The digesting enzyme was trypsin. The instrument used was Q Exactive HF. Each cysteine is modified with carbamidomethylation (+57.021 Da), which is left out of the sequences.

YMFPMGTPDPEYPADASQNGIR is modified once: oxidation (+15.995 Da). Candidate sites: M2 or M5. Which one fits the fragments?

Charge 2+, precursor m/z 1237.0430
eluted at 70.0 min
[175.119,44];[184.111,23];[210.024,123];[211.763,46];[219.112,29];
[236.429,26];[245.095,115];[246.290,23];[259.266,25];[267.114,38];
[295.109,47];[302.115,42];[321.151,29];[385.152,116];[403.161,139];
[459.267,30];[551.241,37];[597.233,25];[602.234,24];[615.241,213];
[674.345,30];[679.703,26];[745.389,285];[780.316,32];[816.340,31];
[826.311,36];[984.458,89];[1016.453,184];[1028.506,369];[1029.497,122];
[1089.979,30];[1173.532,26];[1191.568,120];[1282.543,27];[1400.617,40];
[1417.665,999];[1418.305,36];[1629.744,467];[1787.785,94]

Ion evidence (b2 at 295.109, y19++ at 1016.453 and y20++ at 1089.979) fits M5, not M2. The site is M5: YMFPM(+15.99)GTPDPEYPADASQNGIR.

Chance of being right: 99%
Peaks accounted for:
175.119	y1
245.095	internal-PM(+15.99)
267.114	a2
295.109	b2
302.115	internal-PM(+15.99)G
403.161	internal-PM(+15.99)GT
459.267	y4
615.241	internal-PM(+15.99)GTPD
674.345	y6
745.389	y7
826.311	b7-H2O
984.458	y19-CH4SO++
1016.453	y19++
1028.506	y10
1089.979	y20++
1191.568	y11
1400.617	y13-NH3
1417.665	y13
1629.744	y15
1787.785	y17